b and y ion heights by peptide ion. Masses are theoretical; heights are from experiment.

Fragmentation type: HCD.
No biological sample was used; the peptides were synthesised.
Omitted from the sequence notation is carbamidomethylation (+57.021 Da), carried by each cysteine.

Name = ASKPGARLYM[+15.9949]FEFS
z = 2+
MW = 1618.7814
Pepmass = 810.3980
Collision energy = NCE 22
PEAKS
(106.050 6) [y_1+]
(159.076 7) [b_2+]
(253.118 115) [y_2+]
(287.171 104) [b_3+]
(382.161 23) [y_3+]
(384.224 14) [b_4+]
(529.229 34) [y_4+]
(546.287 32) [b_10++]
(619.821 89) [b_11++]
(667.316 101) [y_11++]
(668.384 22) [b_7+]
(676.265 24) [y_5+]
(684.342 869) [b_12++]
(731.363 177) [y_12++]
(757.877 1000) [b_13++]
(774.879 24) [y_13++]
(781.468 28) [b_8+]
(839.328 10) [y_6+]
(944.531 43) [b_9+]
(1091.567 59) [b_10+]
(1108.513 11) [y_8+]
(1236.572 16) [y_10+]
(1238.635 31) [b_11+]
(1333.625 356) [y_11+]
(1367.678 57) [b_12+]

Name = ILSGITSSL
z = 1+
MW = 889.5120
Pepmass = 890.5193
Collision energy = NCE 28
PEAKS
(219.134 152) [y_2+]
(227.175 212) [b_2+]
(306.166 79) [y_3+]
(314.207 88) [b_3+]
(371.229 1000) [b_4+]
(407.214 224) [y_4+]
(484.313 516) [b_5+]
(520.298 55) [y_5+]
(577.319 72) [y_6+]
(585.361 320) [b_6+]
(664.351 213) [y_7+]
(672.393 132) [b_7+]
(759.425 120) [b_8+]
(777.435 53) [y_8+]

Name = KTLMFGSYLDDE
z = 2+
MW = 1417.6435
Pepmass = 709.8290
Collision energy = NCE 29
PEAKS
(148.060 776) [y_1+]
(230.150 51) [b_2+]
(263.087 1000) [y_2+]
(343.234 110) [b_3+]
(378.114 356) [y_3+]
(464.733 24) [b_8++]
(474.274 265) [b_4+]
(491.198 190) [y_4+]
(578.789 42) [b_10++]
(621.343 390) [b_5+]
(636.302 53) [b_11++]
(654.262 104) [y_5+]
(678.364 127) [b_6+]
(765.396 279) [b_7+]
(798.315 118) [y_7+]
(928.460 648) [b_8+]
(945.384 127) [y_8+]
(1041.544 486) [b_9+]
(1076.424 30) [y_9+]
(1156.571 494) [b_10+]
(1271.598 231) [b_11+]

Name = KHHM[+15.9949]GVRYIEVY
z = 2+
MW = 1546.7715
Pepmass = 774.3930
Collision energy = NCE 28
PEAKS
(182.081 139) [y_1+]
(266.161 523) [b_2+]
(281.150 99) [y_2+]
(403.220 139) [b_3+]
(513.259 51) [b_8++]
(550.255 41) [b_4+]
(569.801 169) [b_9++]
(634.322 630) [b_10++]
(641.816 462) [y_10++]
(683.856 743) [b_11++]
(710.346 1000) [y_11++]
(842.441 61) [y_6+]
(998.531 206) [y_8+]
(1138.594 37) [b_9+]
(1145.566 181) [y_9+]
(1267.636 37) [b_10+]
(1282.625 348) [y_10+]